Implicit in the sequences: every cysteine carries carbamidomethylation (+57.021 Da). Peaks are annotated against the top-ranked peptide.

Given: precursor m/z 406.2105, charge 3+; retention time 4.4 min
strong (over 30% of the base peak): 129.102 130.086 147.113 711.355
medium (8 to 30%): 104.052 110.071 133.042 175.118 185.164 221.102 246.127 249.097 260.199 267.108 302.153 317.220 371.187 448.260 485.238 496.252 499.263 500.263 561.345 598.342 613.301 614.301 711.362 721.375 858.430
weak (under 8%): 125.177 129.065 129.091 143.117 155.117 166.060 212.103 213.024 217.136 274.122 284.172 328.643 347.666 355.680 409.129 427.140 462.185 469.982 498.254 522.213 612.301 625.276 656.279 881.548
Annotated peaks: 147.113 [y1 +K], 260.199 [y2 +I], 317.220 [y3 +G], 448.260 [y4 +M], 561.345 [y5 +L], 721.375 [y6 +C], 858.430 [y7 +H], 496.252 [b4], 656.279 [b5 +C], 328.643 [b5++], 129.102 [y1-H2O], 130.086 [y1-NH3], 485.238 [y8-H2O++], 302.153 [internal LMG], 409.129 [internal EHC-H2O], 427.140 [internal EHC], 462.185 [internal CLMG], 104.052 [imm. M], 110.071 [imm. H], 133.042 [imm. C(cam)]
Suggested sequence: TKEHCLMGIK
Est. probability: 99%
PTMs: only the fixed ones | Elemental formula: C51H89N15O15S2 | Calculated mass: 1215.6104 Da | Share of listed intensity explained: 56% | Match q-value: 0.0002 | Residues whose order the peaks leave open: T1-E3

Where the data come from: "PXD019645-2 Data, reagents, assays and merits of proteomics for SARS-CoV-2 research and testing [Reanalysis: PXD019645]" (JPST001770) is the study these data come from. enzyme=trypsin. The experiment used Orbitrap Fusion Lumos as its mass spectrometer.